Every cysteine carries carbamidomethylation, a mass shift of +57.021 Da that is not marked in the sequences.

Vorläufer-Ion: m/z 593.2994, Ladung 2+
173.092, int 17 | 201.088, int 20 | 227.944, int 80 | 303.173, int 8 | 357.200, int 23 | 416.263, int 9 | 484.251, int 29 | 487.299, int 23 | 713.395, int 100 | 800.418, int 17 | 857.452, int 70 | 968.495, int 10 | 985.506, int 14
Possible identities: {"AEQGSPEALQR": "99%"}
Elemental formula: C48H80N16O19
Cleavages seen: 7 of 10
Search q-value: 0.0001
Protein: NF-kappa-B essential modulator (Ikbkg, A0AAX6QIM6)
Protein positions: 43-53
Species: Heterocephalus glaber
Stretches of unproven order: A1-E2, P6-E7, Q10-R11
Explained peaks:
173.092,a_2
201.088,b_2
303.173,y_2
357.200,y_6²⁺
416.263,y_3
484.251,y_9-H2O²⁺
487.299,y_4
713.395,y_6
800.418,y_7
857.452,y_8
968.495,y_9-NH3
985.506,y_9

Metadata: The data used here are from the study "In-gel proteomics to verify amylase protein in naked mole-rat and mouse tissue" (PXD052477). The study's record names Mus musculus and Heterocephalus glaber. Sample conditions: extract: in-gel tryptic digest. Cleaved with trypsin. Acquisition details: instrument Orbitrap Exploris 480, fragmentation HCD.